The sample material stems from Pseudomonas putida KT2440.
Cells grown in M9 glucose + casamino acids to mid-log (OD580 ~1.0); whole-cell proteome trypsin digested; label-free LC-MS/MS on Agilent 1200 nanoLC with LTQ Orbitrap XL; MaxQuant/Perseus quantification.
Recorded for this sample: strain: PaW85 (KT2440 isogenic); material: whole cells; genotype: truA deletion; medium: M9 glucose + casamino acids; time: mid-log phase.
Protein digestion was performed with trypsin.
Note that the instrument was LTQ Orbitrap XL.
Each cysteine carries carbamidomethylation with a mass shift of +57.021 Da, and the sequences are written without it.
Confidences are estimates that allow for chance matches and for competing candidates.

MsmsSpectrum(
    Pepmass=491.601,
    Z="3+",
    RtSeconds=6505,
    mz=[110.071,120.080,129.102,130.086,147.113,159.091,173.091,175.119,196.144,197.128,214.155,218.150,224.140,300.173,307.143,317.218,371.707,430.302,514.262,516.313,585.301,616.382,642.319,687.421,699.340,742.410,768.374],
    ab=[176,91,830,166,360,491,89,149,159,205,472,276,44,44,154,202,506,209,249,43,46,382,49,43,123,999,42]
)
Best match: LRDEAGGSAWLVAK (prob. 99%)
Monoisotopic mass: 1471.7783 Da
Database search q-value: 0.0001
From protein: Pyruvate kinase (pykA, Q88N54)
Location: 208-221
Protein's organism: Pseudomonas putida
Neutral mass: 1471.781 Da
Residues the ladder does not order: L1-E4
Explained peaks:
129.10	y1-H2O
130.09	y1-NH3
147.11	y1
159.09	Imm-W
218.15	y2
317.22	y3
430.30	y4
514.26	b4
585.30	b5
616.38	y5
642.32	b6
687.42	y6
699.34	b7